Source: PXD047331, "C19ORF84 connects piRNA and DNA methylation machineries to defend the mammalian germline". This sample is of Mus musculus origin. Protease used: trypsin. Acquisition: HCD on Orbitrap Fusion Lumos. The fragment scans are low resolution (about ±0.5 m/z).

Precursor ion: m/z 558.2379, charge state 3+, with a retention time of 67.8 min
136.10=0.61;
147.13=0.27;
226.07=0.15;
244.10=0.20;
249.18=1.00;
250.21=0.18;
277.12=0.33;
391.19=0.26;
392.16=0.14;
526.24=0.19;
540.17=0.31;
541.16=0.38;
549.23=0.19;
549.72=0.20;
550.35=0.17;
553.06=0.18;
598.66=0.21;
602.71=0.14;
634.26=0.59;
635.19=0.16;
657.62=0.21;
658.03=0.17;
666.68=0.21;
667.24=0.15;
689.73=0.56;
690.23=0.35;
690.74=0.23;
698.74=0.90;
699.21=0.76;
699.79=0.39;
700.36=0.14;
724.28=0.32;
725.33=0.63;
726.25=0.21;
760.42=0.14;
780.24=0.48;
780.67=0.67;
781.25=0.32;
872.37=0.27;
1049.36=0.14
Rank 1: LYEAM(+15.99)C(+57.02)EFHEAEK
Estimated confidence: confident
Molecular formula: C72H105N17O25S2
Bonds covered: 7 of 12
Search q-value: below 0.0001
From protein: RNA polymerase-associated protein CTR9 homolog (Ctr9, Q62018)
Protein's organism: Mus musculus
Peaks accounted for:
136.10 → imm. Y
147.13 → y1
249.18 → a2
277.12 → b2
598.66 → y9(2+)
634.26 → y10(2+)
698.74 → y11(2+)
760.42 → y6
780.67 → y12(2+)
872.37 → y7-NH3
1049.36 → y8